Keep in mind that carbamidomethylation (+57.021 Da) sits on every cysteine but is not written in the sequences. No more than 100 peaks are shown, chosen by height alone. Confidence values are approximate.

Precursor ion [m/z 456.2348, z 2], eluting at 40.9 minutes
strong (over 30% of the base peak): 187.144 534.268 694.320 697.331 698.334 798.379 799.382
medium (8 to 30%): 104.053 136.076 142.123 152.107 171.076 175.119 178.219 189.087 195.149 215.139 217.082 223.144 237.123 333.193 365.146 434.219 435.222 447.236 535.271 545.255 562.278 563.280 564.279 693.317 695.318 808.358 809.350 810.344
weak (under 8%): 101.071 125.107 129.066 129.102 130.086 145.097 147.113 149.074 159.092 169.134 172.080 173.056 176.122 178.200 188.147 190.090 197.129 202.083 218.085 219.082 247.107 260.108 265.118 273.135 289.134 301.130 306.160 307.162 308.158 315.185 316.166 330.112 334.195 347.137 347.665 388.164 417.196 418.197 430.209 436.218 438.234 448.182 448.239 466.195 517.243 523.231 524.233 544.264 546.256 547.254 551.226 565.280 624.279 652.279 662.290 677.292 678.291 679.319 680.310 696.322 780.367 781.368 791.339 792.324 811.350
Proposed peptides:
1. LTYSNWK (0.99)
PTMs: none; Elemental formula: C43H62N10O12; Theoretical neutral mass: 910.4549 Da; Mass error: +0.2 ppm; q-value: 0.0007; Order taken from the database: none
Peak labels:
  147.113 y1
  333.193 y2
  447.236 y3
  534.268 y4
  697.331 y5
  798.379 y6
  215.139 b2
  129.102 y1-H2O
  130.086 y1-NH3
  316.166 y2-NH3
  430.209 y3-NH3
  517.243 y4-NH3
  679.319 y5-H2O
  680.310 y5-NH3
  780.367 y6-H2O
  197.129 b2-H2O
  187.144 a2
  202.083 int SN
  237.123 int TY-CO
  247.107 int TY-H2O
  265.118 int TY
  273.135 int NW-CO
  301.130 int NW
  347.137 int YSN-H2O
  365.146 int YSN
  388.164 int SNW
  466.195 int TYSN
  551.226 int YSNW
  136.076 immonium Y
  159.092 immonium W
  188.147 a2 13C
  334.195 y2 13C
  448.239 y3 13C
  535.271 y4 13C
  698.334 y5 13C
  781.368 y6-H2O 13C
  799.382 y6 13C

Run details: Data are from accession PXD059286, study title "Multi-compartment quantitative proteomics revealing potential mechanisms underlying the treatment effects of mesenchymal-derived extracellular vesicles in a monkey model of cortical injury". Origin (species): Macaca mulatta. Recorded for this sample: material: depleted plasma; health: cortical injury of primary motor cortex; time: 14 days after injury (before second infusion). The digestion used trypsin. Instrument and fragmentation method: Orbitrap Fusion Lumos, HCD.